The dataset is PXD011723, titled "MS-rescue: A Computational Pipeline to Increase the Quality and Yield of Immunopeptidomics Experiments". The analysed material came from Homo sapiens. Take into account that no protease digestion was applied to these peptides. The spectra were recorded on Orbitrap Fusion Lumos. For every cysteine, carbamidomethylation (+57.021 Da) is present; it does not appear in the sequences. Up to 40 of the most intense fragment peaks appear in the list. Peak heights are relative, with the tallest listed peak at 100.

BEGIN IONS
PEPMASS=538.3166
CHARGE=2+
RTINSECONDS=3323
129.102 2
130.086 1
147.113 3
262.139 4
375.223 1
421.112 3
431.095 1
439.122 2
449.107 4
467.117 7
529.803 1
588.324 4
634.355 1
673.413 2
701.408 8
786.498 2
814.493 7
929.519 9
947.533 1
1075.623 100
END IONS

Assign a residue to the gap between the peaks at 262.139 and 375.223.
The gap amounts to 113.084; the matching residue is leucine or isoleucine (L/I) at residue mass 113.084.

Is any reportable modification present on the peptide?
None to report.

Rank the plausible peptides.
RLFGNILDK - very strong

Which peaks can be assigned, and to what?
129.102 y(1)-H2O, 130.086 y(1)-NH3, 147.113 y(1), 262.139 y(2), 375.223 y(3), 529.803 precursor-NH3^2+, 588.324 b(5), 673.413 a(6), 701.408 b(6), 786.498 a(7), 814.493 b(7), 929.519 b(8), 1075.623 precursor

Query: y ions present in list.
y1, y2 and y3.